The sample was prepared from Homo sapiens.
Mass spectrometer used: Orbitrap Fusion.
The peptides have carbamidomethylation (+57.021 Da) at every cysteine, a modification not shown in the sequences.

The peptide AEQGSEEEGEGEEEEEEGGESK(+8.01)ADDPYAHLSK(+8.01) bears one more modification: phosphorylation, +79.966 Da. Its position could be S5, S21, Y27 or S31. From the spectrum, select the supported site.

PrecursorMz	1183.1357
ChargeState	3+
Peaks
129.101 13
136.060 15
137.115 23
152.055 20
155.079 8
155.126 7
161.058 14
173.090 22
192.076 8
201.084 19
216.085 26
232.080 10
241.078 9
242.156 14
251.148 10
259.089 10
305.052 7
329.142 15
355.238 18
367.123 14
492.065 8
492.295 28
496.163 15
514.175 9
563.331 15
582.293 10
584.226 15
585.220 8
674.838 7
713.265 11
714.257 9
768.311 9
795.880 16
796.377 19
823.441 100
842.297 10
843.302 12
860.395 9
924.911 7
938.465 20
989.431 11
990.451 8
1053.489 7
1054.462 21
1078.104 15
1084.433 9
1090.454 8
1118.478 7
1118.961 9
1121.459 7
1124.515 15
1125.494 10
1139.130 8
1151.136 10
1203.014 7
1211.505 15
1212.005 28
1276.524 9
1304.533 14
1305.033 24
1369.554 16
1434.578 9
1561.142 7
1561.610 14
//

With the modification at S5, the peptide reads AEQGS(+79.97)EEEGEGEEEEEEGGESK(+8.01)ADDPYAHLSK(+8.01). The modification must be on S5, not on S21, to fit y15^2+ at 795.880, y22^2+ at 1211.505 and y24^2+ at 1304.533. Fits S5, not Y27: y15^2+ at 795.880, y7 at 823.441 and y8 at 938.465. Modification at S5 explains y4 at 492.295, y7 at 823.441 and y8 at 938.465; modification at S31 does not.

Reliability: firm
Fragment assignments: y7 (823.441), y22^2+ isotope (1212.005), y4 (492.295), y24^2+ isotope (1305.033), y1-H2O (137.115), a2 (173.090), y8 (938.465), b2 (201.084), y15^2+ isotope (796.377), y3 (355.238), y15^2+ (795.880), y5 (563.331), b3 (329.142), y22^2+ (1211.505), b6-H3PO4 (584.226), y10 (1124.515), y2 (242.156), y24^2+ (1304.533), y18^2+ (989.431), b7-H3PO4 (713.265), int(HL) (251.148), b8-H3PO4 (842.297), int(EE) (259.089), int(PYAHL) (582.293), b7-H3PO4 isotope (714.257), y20^2+ isotope (1118.961), y16^2+ (860.395), int(EE-H2O) (241.078), b6-H3PO4 isotope (585.220), y1 (155.126), y9 (1053.489), y17^2+ (924.911), y22-NH3^2+ (1203.014), y29-H3PO4^2+ (1561.142), y20^2+ (1118.478)